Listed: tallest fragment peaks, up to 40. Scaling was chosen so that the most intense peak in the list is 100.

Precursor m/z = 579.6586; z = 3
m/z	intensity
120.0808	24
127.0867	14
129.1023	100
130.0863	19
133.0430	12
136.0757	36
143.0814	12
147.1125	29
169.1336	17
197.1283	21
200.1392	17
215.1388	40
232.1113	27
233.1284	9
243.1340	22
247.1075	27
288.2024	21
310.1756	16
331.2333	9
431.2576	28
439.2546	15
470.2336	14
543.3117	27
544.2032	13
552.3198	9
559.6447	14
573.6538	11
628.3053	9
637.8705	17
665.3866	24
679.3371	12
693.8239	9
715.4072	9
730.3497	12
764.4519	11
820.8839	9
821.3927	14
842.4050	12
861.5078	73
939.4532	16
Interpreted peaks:
- y1, 147.1125
- y2, 310.1756
- y5, 665.3866
- y6, 764.4519
- y7, 861.5078
- y7(2+), 431.2576
- y11(2+), 637.8705
- y1-H2O, 129.1023
- y1-NH3, 130.0863
- b6-H2O, 730.3497
- precursor-H2O(3+), 573.6538
- internal PVIE, 439.2546
- immonium Y, 136.0757
First choice: (carb)-QYKDVAKPVIELYK
Match confidence: 90%
Molecular formula: C81H129N19O23 | Protein: Adenylate kinase 4, mitochondrial (AK4, P27144) | Position in protein: 173-186 | Species: Homo sapiens

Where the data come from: Sample organism: Homo sapiens. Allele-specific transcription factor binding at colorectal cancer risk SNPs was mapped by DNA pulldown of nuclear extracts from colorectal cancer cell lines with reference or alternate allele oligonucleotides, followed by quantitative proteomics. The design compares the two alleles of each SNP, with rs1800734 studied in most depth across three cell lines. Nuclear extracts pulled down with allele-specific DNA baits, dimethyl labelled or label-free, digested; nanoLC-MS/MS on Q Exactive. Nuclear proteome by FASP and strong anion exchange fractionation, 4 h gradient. Digestion enzyme: trypsin. Fragmentation = HCD.